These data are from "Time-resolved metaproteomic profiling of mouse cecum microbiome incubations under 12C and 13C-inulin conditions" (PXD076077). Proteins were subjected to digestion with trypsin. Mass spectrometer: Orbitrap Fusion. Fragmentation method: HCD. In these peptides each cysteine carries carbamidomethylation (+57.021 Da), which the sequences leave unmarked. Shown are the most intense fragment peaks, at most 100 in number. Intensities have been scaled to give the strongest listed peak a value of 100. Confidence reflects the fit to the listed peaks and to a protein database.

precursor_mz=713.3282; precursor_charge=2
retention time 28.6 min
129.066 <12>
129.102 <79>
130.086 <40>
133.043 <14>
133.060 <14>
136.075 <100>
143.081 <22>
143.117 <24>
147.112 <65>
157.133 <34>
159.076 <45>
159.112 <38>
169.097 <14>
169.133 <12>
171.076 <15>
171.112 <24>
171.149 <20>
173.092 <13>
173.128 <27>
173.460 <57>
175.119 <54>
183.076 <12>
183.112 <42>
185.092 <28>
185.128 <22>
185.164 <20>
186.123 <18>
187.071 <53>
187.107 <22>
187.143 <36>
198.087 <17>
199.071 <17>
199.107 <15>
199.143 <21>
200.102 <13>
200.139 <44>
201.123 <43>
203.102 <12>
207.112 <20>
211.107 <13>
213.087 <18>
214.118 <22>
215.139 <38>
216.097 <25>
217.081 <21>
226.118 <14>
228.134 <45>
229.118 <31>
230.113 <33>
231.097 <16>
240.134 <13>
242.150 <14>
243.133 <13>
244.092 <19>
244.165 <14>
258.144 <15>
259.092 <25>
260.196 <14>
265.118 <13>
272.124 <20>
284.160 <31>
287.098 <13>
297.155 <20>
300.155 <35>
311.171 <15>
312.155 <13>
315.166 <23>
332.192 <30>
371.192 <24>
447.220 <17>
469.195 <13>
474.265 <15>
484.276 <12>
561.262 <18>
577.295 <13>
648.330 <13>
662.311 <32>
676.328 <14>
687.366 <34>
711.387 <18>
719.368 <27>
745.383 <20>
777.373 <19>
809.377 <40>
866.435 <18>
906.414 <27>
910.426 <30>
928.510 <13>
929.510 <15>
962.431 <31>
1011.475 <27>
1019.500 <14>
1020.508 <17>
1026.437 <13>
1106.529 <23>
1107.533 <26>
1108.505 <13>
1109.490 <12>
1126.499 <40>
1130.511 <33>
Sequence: DAIDTTFTNDGQK (0.99)
Chemical formula: C59H92N16O25; Intensity explained: 24%; Bonds covered: 10 of 12; Residues the ladder does not order: D1-A2, G11-Q12
Matched peaks: 147.11 -> y1 | 332.19 -> y3 | 447.22 -> y4 | 561.26 -> y5 | 662.31 -> y6 | 809.38 -> y7 | 910.43 -> y8 | 1011.48 -> y9 | 1126.50 -> y10 | 187.07 -> b2 | 300.16 -> b3 | 129.10 -> y1-H2O | 130.09 -> y1-NH3 | 258.14 -> y2-NH3 | 315.17 -> y3-NH3 | 159.08 -> a2 | 287.10 -> internal-NDG